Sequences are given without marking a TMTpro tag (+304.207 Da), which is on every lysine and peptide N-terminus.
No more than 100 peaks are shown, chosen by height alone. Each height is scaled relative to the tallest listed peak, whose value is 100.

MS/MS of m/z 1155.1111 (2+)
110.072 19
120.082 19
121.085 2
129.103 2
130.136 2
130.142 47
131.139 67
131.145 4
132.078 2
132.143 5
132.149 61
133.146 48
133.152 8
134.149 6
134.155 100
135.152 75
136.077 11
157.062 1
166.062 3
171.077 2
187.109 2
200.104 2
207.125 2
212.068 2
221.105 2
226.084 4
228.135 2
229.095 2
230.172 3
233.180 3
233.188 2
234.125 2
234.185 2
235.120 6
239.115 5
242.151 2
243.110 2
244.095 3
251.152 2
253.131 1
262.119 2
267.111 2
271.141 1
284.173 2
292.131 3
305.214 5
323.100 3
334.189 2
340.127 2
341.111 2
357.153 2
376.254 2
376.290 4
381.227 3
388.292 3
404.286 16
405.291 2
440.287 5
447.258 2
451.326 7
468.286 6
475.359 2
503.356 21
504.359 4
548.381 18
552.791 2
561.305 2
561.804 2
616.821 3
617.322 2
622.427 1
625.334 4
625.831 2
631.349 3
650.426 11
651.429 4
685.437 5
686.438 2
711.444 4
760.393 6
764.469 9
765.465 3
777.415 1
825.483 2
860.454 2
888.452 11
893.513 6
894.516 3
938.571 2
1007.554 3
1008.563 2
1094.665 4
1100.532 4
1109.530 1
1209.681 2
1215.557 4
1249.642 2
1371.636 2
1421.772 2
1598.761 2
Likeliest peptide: YYEQPDN(+0.98)GVLNYPK
Certainty: firm
Competing matches: none
Mods: deamidation on N7 | Elemental formula: C94[13C]14H159N19[15N]4O32 | Calculated monoisotopic mass: 2308.1873 Da | Precursor error: +8.8 ppm | Explained intensity: 67% | Backbone bonds with an ion: 11 of 13 | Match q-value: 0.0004 | Protein: Sodium/potassium-transporting ATPase subunit beta-2 (Atp1b2, P14231) | Protein's organism: Mus musculus | Measured neutral mass: 2308.208 Da
Labelled peaks: 130.136 reporter | 130.142 reporter | 131.139 reporter | 131.145 reporter | 132.143 reporter | 132.149 reporter | 133.146 reporter | 133.152 reporter | 134.149 reporter | 134.155 reporter | 135.152 reporter | 136.077 immonium Y | 440.287 a1 | 451.326 y1 | 468.286 b1 | 548.381 y2 | 631.349 b2 | 711.444 y3 | 760.393 b3 | 825.483 y4 | 860.454 a4 | 888.452 b4 | 938.571 y5 | 1094.665 y7 | 1100.532 b6 | 1209.681 y8 | 1215.557 b7 | 1371.636 b9 | 1421.772 y10 | 1598.761 b11

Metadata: Taxonomy: Mus musculus. The sample: material: whole brain. The peptides come from proteins digested with trypsin. The spectra come from Q Exactive HF-X, and fragmentation was by HCD.